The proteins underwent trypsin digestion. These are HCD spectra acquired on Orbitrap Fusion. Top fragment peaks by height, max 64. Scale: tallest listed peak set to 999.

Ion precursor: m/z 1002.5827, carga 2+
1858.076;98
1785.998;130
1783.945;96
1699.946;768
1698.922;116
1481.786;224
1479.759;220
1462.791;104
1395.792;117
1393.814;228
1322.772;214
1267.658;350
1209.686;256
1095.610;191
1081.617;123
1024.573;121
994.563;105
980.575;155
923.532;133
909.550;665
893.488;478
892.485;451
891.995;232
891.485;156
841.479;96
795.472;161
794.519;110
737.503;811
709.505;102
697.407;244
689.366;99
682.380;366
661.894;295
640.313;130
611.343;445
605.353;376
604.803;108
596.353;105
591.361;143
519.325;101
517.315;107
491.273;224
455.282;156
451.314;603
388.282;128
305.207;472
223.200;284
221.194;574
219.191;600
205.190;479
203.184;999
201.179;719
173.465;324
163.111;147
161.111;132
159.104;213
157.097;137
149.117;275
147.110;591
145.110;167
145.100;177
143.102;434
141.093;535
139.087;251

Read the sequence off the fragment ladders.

Neutral mass 2003.151 Da (precursor m/z 1002.5827, 2+).

Starting from water plus a proton (19.018), the y series reads from the C-terminus:
y1 451.314: +432.296 = K(+304.21)
y2 611.343: +160.029 = C(+57.02)
y3 682.380: +71.037 = A
y4 795.472: +113.092 = L/I
y5 923.532: +128.060 = Q
y6 1024.573: +101.041 = T
y7 1095.610: +71.037 = A
y9 1267.658: +172.048 = maybe D + G; order not shown
Going from the last y ion to the whole peptide (MH+): 736.50 = K(+304.21) with the terminal +304.21

Series: b; read from: N-terminus; start: a proton (1.007):
b1 737.503: +736.496 = K(+304.21) with the terminal +304.21
b2 794.519: +57.016 = G
b3 909.550: +115.031 = D
b4 980.575: +71.025 = A
b5 1081.617: +101.042 = T
b6 1209.686: +128.069 = Q
b7 1322.772: +113.086 = L/I
b8 1393.814: +71.042 = A
From the end of the b ladder to the whole peptide (MH+, less water): 592.33 = maybe C(+57.02) + K(+304.21); order not shown

Sequence matched: (itraq8)-K(itraq8)GDATQLAC(cam)K(itraq8) (theoretical mass 2003.160 Da). The ladders do not distinguish L from I.

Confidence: 0.99
Annotated peaks: y1+ at 451.314, y2+ at 611.343, y3+ at 682.380, y4+ at 795.472, y5+ at 923.532, y6+ at 1024.573, y7+ at 1095.610, y9+ at 1267.658, b1+ at 737.503, b2+ at 794.519, b3+ at 909.550, b4+ at 980.575, b5+ at 1081.617, b6+ at 1209.686, b6++ at 605.353, b7+ at 1322.772, b7++ at 661.894, b8+ at 1393.814, b8++ at 697.407, b6-H2O++ at 596.353, a1+ at 709.505, tag ion at 305.207